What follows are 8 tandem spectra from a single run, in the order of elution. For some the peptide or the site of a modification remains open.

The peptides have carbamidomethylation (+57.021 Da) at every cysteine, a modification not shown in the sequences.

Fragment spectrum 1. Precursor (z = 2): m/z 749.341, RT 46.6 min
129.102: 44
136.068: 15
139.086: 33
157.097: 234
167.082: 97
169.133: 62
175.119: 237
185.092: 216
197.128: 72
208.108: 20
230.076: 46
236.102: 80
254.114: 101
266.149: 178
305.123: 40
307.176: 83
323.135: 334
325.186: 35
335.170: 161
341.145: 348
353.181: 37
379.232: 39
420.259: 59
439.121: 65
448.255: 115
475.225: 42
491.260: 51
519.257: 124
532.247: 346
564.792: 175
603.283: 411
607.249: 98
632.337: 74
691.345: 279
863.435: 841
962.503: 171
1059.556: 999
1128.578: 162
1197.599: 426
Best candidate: PSSS[+79.9663]PVIFAGGQDR [98%]
Peaks accounted for:
129.102: 44 "?"
136.068: 15 "?"
139.086: 33 "?"
157.097: 234 "a2+"
167.082: 97 "b2-H2O+"
169.133: 62 "int(PV-CO)"
175.119: 237 "y1+"
185.092: 216 "b2+"
197.128: 72 "int(PV)"
208.108: 20 "?"
230.076: 46 "?"
236.102: 80 "?"
254.114: 101 "b3-H2O+"
266.149: 178 "?"
305.123: 40 "?"
307.176: 83 "?"
323.135: 334 "?"
325.186: 35 "?"
335.170: 161 "?"
341.145: 348 "b4-H3PO4+"
353.181: 37 "?"
379.232: 39 "?"
420.259: 59 "?"
439.121: 65 "b4+"
448.255: 115 "?"
475.225: 42 "y4+"
491.260: 51 "?"
519.257: 124 "?"
532.247: 346 "y5+"
564.792: 175 "y11-H3PO4++"
603.283: 411 "y6+"
607.249: 98 "?"
632.337: 74 "?"
691.345: 279 "?"
863.435: 841 "y8+"
962.503: 171 "y9+"
1059.556: 999 "y10+"
1128.578: 162 "y11-H3PO4+"
1197.599: 426 "?"

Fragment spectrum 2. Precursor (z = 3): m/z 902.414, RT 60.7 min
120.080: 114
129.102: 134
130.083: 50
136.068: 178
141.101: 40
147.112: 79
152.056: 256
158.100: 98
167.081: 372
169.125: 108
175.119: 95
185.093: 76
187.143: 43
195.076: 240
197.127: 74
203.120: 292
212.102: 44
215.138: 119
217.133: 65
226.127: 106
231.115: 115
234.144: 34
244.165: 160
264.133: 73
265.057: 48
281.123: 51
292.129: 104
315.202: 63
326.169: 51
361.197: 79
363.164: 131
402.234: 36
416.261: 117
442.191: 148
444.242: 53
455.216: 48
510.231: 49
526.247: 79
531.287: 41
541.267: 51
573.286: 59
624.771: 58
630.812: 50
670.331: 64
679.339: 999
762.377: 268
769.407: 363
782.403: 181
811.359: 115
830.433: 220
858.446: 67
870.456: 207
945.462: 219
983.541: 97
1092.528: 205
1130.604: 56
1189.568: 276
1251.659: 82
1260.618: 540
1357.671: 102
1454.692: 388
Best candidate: MVGS[+79.9663]YGPRPEEYEFLTPVEEAPK [55%]; alternatively MVGSYGPRPEEY[+79.9663]EFLTPVEEAPK [20%]; alternatively MVGSY[+79.9663]GPRPEEYEFLTPVEEAPK [15%]
Same sequence; the site is what is uncertain.
Peaks accounted for (first sequence):
120.080: 114 "imm F"
129.102: 134 "y1-H2O+"
130.083: 50 "?"
136.068: 178 "?"
141.101: 40 "?"
147.112: 79 "y1+"
152.056: 256 "?"
158.100: 98 "?"
167.081: 372 "?"
169.125: 108 "?"
175.119: 95 "?"
185.093: 76 "?"
187.143: 43 "?"
195.076: 240 "?"
197.127: 74 "?"
203.120: 292 "a2+"
212.102: 44 "?"
215.138: 119 "?"
217.133: 65 "?"
226.127: 106 "?"
231.115: 115 "b2+"
234.144: 34 "?"
244.165: 160 "y2+"
264.133: 73 "?"
265.057: 48 "?"
281.123: 51 "?"
292.129: 104 "?"
315.202: 63 "y3+"
326.169: 51 "?"
361.197: 79 "?"
363.164: 131 "?"
402.234: 36 "?"
416.261: 117 "?"
442.191: 148 "?"
444.242: 53 "y4+"
455.216: 48 "?"
510.231: 49 "?"
526.247: 79 "?"
531.287: 41 "?"
541.267: 51 "?"
573.286: 59 "y5+"
624.771: 58 "?"
630.812: 50 "?"
670.331: 64 "?"
679.339: 999 "?"
762.377: 268 "?"
769.407: 363 "y7+"
782.403: 181 "?"
811.359: 115 "?"
830.433: 220 "?"
858.446: 67 "?"
870.456: 207 "y8+"
945.462: 219 "?"
983.541: 97 "y9+"
1092.528: 205 "?"
1130.604: 56 "y10+"
1189.568: 276 "?"
1251.659: 82 "?"
1260.618: 540 "?"
1357.671: 102 "?"
1454.692: 388 "?"

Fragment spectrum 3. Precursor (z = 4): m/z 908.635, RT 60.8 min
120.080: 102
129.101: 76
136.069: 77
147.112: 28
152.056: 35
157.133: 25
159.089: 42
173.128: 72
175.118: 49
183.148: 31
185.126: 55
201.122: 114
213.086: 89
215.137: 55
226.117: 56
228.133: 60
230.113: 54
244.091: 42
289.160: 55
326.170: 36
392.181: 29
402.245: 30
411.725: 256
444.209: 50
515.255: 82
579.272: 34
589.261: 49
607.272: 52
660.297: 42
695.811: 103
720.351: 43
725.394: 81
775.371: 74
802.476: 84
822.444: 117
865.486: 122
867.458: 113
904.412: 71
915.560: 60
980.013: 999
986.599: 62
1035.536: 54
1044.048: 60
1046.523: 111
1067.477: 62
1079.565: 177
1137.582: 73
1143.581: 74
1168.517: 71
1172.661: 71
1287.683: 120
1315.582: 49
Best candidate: S[+79.9663]ASS[+79.9663]ES[+79.9663]EAENLEAQPQSTVRPEEIPPIPENR [25%]; alternatively SAS[+79.9663]S[+79.9663]ES[+79.9663]EAENLEAQPQSTVRPEEIPPIPENR [20%]; alternatively S[+79.9663]AS[+79.9663]SES[+79.9663]EAENLEAQPQSTVRPEEIPPIPENR [20%]; alternatively S[+79.9663]AS[+79.9663]S[+79.9663]ESEAENLEAQPQSTVRPEEIPPIPENR [20%]; alternatively another sequence or form [15%]
Same sequence; the site is what is uncertain.
Peaks accounted for (first sequence):
120.080: 102 "?"
129.101: 76 "?"
136.069: 77 "?"
147.112: 28 "?"
152.056: 35 "?"
157.133: 25 "?"
159.089: 42 "?"
173.128: 72 "int(TV-CO)"
175.118: 49 "y1+"
183.148: 31 "?"
185.126: 55 "?"
201.122: 114 "int(TV)"
213.086: 89 "?"
215.137: 55 "?"
226.117: 56 "int(QP)"
228.133: 60 "int(NL)"
230.113: 54 "?"
244.091: 42 "int(EN)"
289.160: 55 "y2+"
326.170: 36 "?"
392.181: 29 "?"
402.245: 30 "?"
411.725: 256 "y7++"
444.209: 50 "?"
515.255: 82 "y4+"
579.272: 34 "?"
589.261: 49 "?"
607.272: 52 "?"
660.297: 42 "?"
695.811: 103 "?"
720.351: 43 "?"
725.394: 81 "y6+"
775.371: 74 "?"
802.476: 84 "?"
822.444: 117 "y7+"
865.486: 122 "?"
867.458: 113 "y15++"
904.412: 71 "?"
915.560: 60 "?"
980.013: 999 "y17++"
986.599: 62 "?"
1035.536: 54 "y18-NH3++"
1044.048: 60 "y18++"
1046.523: 111 "?"
1067.477: 62 "?"
1079.565: 177 "y19++"
1137.582: 73 "?"
1143.581: 74 "?"
1168.517: 71 "?"
1172.661: 71 "?"
1287.683: 120 "?"
1315.582: 49 "?"

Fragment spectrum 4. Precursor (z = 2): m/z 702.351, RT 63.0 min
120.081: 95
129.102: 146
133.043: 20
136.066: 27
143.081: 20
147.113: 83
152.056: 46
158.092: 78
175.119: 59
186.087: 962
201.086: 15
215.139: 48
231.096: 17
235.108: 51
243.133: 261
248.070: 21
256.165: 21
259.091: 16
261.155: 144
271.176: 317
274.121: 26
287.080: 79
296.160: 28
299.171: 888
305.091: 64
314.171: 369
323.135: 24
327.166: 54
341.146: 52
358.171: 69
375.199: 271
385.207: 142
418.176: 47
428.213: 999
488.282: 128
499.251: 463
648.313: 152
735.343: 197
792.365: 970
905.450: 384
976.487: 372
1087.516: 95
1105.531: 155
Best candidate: [+43.0058]-AALEALGSCLNNK [90%]
Peaks accounted for:
120.081: 95 "?"
129.102: 146 "y1-H2O+"
133.043: 20 "imm C(cam)"
136.066: 27 "?"
143.081: 20 "?"
147.113: 83 "y1+"
152.056: 46 "?"
158.092: 78 "a2+"
175.119: 59 "?"
186.087: 962 "b2+"
201.086: 15 "int(EA)"
215.139: 48 "int(LE-CO)"
231.096: 17 "?"
235.108: 51 "?"
243.133: 261 "int(LE)"
248.070: 21 "int(SC)"
256.165: 21 "?"
259.091: 16 "?"
261.155: 144 "y2+"
271.176: 317 "a3+"
274.121: 26 "int(CL)"
287.080: 79 "int(GSC-H2O)"
296.160: 28 "int(ALE-H2O)"
299.171: 888 "b3+"
305.091: 64 "int(GSC)"
314.171: 369 "int(ALE)"
323.135: 24 "?"
327.166: 54 "?"
341.146: 52 "?"
358.171: 69 "y3-NH3+"
375.199: 271 "y3+"
385.207: 142 "int(ALEA)"
418.176: 47 "int(LGSC)"
428.213: 999 "b4+"
488.282: 128 "y4+"
499.251: 463 "b5+"
648.313: 152 "y5+"
735.343: 197 "y6+"
792.365: 970 "y7+"
905.450: 384 "y8+"
976.487: 372 "y9+"
1087.516: 95 "y10-H2O+"
1105.531: 155 "y10+"

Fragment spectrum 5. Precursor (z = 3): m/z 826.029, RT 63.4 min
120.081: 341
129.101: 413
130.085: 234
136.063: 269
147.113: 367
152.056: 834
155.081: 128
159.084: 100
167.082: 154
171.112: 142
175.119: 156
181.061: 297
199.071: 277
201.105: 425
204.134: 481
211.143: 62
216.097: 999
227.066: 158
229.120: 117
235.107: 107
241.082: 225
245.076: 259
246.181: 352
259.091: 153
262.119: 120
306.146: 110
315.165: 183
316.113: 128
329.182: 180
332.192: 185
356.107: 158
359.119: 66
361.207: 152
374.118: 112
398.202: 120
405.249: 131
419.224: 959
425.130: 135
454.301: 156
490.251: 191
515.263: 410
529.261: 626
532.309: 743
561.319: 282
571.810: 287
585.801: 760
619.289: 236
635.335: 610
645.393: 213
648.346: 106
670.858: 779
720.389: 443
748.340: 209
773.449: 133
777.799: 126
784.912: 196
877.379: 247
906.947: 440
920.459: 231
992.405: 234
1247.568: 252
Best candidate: SQLSFAEDIS[+79.9663]ADEDDQILSQGK [45%]; alternatively SQLS[+79.9663]FAEDISADEDDQILSQGK [40%]
Same sequence; the site is what is uncertain.
Peaks accounted for (first sequence):
120.081: 341 "imm F"
129.101: 413 "y1-H2O+"
130.085: 234 "y1-NH3+"
136.063: 269 "?"
147.113: 367 "y1+"
152.056: 834 "?"
155.081: 128 "?"
159.084: 100 "?"
167.082: 154 "?"
171.112: 142 "?"
175.119: 156 "?"
181.061: 297 "?"
199.071: 277 "b2-NH3+"
201.105: 425 "?"
204.134: 481 "y2+"
211.143: 62 "?"
216.097: 999 "b2+"
227.066: 158 "?"
229.120: 117 "?"
235.107: 107 "?"
241.082: 225 "?"
245.076: 259 "?"
246.181: 352 "?"
259.091: 153 "?"
262.119: 120 "?"
306.146: 110 "int(SFA)"
315.165: 183 "y3-NH3+"
316.113: 128 "int(AED)"
329.182: 180 "b3+"
332.192: 185 "y3+"
356.107: 158 "?"
359.119: 66 "int(DDQ)"
361.207: 152 "?"
374.118: 112 "?"
398.202: 120 "b4-H2O+"
405.249: 131 "?"
419.224: 959 "y4+"
425.130: 135 "?"
454.301: 156 "?"
490.251: 191 "?"
515.263: 410 "?"
529.261: 626 "?"
532.309: 743 "y5+"
561.319: 282 "?"
571.810: 287 "?"
585.801: 760 "?"
619.289: 236 "?"
635.335: 610 "?"
645.393: 213 "y6+"
648.346: 106 "?"
670.858: 779 "?"
720.389: 443 "?"
748.340: 209 "?"
773.449: 133 "y7+"
777.799: 126 "?"
784.912: 196 "?"
877.379: 247 "?"
906.947: 440 "?"
920.459: 231 "?"
992.405: 234 "?"
1247.568: 252 "y11+"

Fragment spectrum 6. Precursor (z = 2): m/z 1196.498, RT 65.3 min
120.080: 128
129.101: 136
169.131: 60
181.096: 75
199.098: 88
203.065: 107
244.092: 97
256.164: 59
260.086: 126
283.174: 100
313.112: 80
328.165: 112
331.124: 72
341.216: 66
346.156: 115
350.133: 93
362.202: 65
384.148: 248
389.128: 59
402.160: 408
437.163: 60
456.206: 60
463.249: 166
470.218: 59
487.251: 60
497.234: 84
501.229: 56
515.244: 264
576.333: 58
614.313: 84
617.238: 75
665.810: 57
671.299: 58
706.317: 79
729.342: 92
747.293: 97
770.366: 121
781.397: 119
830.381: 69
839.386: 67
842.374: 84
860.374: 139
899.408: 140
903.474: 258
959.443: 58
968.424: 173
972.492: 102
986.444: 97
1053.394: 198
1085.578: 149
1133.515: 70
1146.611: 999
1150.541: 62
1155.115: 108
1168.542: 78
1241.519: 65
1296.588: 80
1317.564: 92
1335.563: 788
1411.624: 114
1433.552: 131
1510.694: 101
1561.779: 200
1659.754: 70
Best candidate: SGDAAIVDMVPGKPMCVESFS[+79.9663]D [70%]; alternatively SGDAAIVDMVPGKPMCVES[+79.9663]FSD [30%]
Same sequence; the site is what is uncertain.
Peaks accounted for (first sequence):
120.080: 128 "imm F"
129.101: 136 "?"
169.131: 60 "?"
181.096: 75 "?"
199.098: 88 "?"
203.065: 107 "y2-H3PO4+"
244.092: 97 "int(GDA)"
256.164: 59 "int(AAI)"
260.086: 126 "b3+"
283.174: 100 "int(PGK)"
313.112: 80 "b4-H2O+"
328.165: 112 "int(MVP)"
331.124: 72 "b4+"
341.216: 66 "?"
346.156: 115 "?"
350.133: 93 "y3-H3PO4+"
362.202: 65 "?"
384.148: 248 "b5-H2O+"
389.128: 59 "int(PMC)"
402.160: 408 "b5+"
437.163: 60 "y4-H3PO4+"
456.206: 60 "?"
463.249: 166 "?"
470.218: 59 "?"
487.251: 60 "a6+"
497.234: 84 "b6-H2O+"
501.229: 56 "?"
515.244: 264 "b6+"
576.333: 58 "?"
614.313: 84 "b7+"
617.238: 75 "int(PMCVE)"
665.810: 57 "?"
671.299: 58 "int(PGKPMC)"
706.317: 79 "?"
729.342: 92 "b8+"
747.293: 97 "?"
770.366: 121 "?"
781.397: 119 "?"
830.381: 69 "?"
839.386: 67 "?"
842.374: 84 "b9-H2O+"
860.374: 139 "b9+"
899.408: 140 "?"
903.474: 258 "?"
959.443: 58 "b10+"
968.424: 173 "?"
972.492: 102 "?"
986.444: 97 "?"
1053.394: 198 "y9-H3PO4+"
1085.578: 149 "?"
1133.515: 70 "?"
1146.611: 999 "?"
1150.541: 62 "?"
1155.115: 108 "?"
1168.542: 78 "?"
1241.519: 65 "?"
1296.588: 80 "?"
1317.564: 92 "?"
1335.563: 788 "y12-H3PO4+"
1411.624: 114 "?"
1433.552: 131 "y12+"
1510.694: 101 "?"
1561.779: 200 "?"
1659.754: 70 "?"

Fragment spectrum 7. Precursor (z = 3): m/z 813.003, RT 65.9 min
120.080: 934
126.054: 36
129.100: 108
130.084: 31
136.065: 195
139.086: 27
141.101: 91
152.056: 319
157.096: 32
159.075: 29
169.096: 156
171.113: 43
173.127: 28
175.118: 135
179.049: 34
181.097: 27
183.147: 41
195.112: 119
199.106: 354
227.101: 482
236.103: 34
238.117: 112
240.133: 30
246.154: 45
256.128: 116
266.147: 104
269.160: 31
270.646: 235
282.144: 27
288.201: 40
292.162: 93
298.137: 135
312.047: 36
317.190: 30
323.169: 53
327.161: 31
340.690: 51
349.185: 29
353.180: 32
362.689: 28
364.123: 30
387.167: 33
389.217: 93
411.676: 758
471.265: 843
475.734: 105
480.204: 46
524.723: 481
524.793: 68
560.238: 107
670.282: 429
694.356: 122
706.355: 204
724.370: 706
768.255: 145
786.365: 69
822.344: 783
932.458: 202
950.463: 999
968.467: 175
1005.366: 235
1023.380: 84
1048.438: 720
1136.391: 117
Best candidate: SAMDS[+79.9663]PVPASM[+15.9949]FAPEPSS[+79.9663]PGAAR selected as M+1 [85%]; alternatively another sequence or form [15%]
Peaks accounted for:
120.080: 934 "imm F"
126.054: 36 "?"
129.100: 108 "?"
130.084: 31 "?"
136.065: 195 "?"
139.086: 27 "?"
141.101: 91 "int(PA-CO)"
152.056: 319 "?"
157.096: 32 "?"
159.075: 29 "b2+"
169.096: 156 "int(PA)"
171.113: 43 "?"
173.127: 28 "?"
175.118: 135 "y1+"
179.049: 34 "?"
181.097: 27 "?"
183.147: 41 "?"
195.112: 119 "?"
199.106: 354 "int(PE-CO)"
227.101: 482 "int(PE)"
236.103: 34 "?"
238.117: 112 "int(PAS-H2O)"
240.133: 30 "?"
246.154: 45 "y2+"
256.128: 116 "int(PAS)"
266.147: 104 "?"
269.160: 31 "?"
270.646: 235 "y6-H3PO4++"
282.144: 27 "?"
288.201: 40 "?"
292.162: 93 "?"
298.137: 135 "int(APE)"
312.047: 36 "?"
317.190: 30 "y3+"
323.169: 53 "?"
327.161: 31 "?"
340.690: 51 "?"
349.185: 29 "?"
353.180: 32 "?"
362.689: 28 "y8-H3PO4++"
364.123: 30 "int(S[+79.9663]PV)"
387.167: 33 "?"
389.217: 93 "?"
411.676: 758 "y8++"
471.265: 843 "y5+"
475.734: 105 "y10-H3PO4++"
480.204: 46 "?"
524.723: 481 "y10++"
524.793: 68 "?"
560.238: 107 "y11++"
670.282: 429 "b7-H3PO4+"
694.356: 122 "?"
706.355: 204 "?"
724.370: 706 "y8-H3PO4+"
768.255: 145 "b7+"
786.365: 69 "?"
822.344: 783 "y8+"
932.458: 202 "?"
950.463: 999 "y10-H3PO4+"
968.467: 175 "?"
1005.366: 235 "b10-H2O+"
1023.380: 84 "b10+"
1048.438: 720 "y10+"
1136.391: 117 "?"

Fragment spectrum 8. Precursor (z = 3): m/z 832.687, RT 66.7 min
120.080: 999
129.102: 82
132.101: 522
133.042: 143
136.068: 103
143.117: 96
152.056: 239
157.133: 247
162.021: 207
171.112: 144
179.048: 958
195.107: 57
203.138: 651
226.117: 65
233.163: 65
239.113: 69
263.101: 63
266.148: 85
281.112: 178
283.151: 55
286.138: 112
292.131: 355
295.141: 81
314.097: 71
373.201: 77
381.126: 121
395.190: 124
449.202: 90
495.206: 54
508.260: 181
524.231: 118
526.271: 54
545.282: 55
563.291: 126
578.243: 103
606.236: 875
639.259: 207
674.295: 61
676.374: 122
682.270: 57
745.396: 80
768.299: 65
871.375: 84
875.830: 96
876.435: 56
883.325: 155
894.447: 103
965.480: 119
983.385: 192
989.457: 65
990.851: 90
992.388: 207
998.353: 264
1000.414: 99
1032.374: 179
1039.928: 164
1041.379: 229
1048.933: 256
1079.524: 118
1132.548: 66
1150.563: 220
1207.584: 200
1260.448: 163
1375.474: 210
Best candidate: GRS[+79.9663]PQPPAEEDEDDFDDTLVAI [90%]
Peaks accounted for:
120.080: 999 "imm F"
129.102: 82 "?"
132.101: 522 "y1+"
133.042: 143 "?"
136.068: 103 "?"
143.117: 96 "int(VA-CO)"
152.056: 239 "?"
157.133: 247 "?"
162.021: 207 "?"
171.112: 144 "int(VA)"
179.048: 958 "?"
195.107: 57 "?"
203.138: 651 "y2+"
226.117: 65 "int(PQ)"
233.163: 65 "?"
239.113: 69 "?"
263.101: 63 "int(DF)"
266.148: 85 "int(PPA)"
281.112: 178 "?"
283.151: 55 "b3-H3PO4+"
286.138: 112 "?"
292.131: 355 "?"
295.141: 81 "?"
314.097: 71 "?"
373.201: 77 "?"
381.126: 121 "b3+"
395.190: 124 "int(PPAE)"
449.202: 90 "?"
495.206: 54 "?"
508.260: 181 "b5-H3PO4+"
524.231: 118 "int(PPAEE)"
526.271: 54 "?"
545.282: 55 "?"
563.291: 126 "?"
578.243: 103 "a5+"
606.236: 875 "b5+"
639.259: 207 "int(PPAEED)"
674.295: 61 "?"
676.374: 122 "?"
682.270: 57 "?"
745.396: 80 "?"
768.299: 65 "?"
871.375: 84 "b8+"
875.830: 96 "b15++"
876.435: 56 "?"
883.325: 155 "?"
894.447: 103 "?"
965.480: 119 "?"
983.385: 192 "b9-NH3+"
989.457: 65 "?"
990.851: 90 "b17++"
992.388: 207 "b18-H3PO4++"
998.353: 264 "?"
1000.414: 99 "b9+"
1032.374: 179 "b18-H2O++"
1039.928: 164 "?"
1041.379: 229 "b18++"
1048.933: 256 "b19-H3PO4++"
1079.524: 118 "?"
1132.548: 66 "?"
1150.563: 220 "?"
1207.584: 200 "?"
1260.448: 163 "?"
1375.474: 210 "?"

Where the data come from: The sample is from Homo sapiens. Protease used: trypsin. The mass spectrometer used for acquisition was Q Exactive Plus.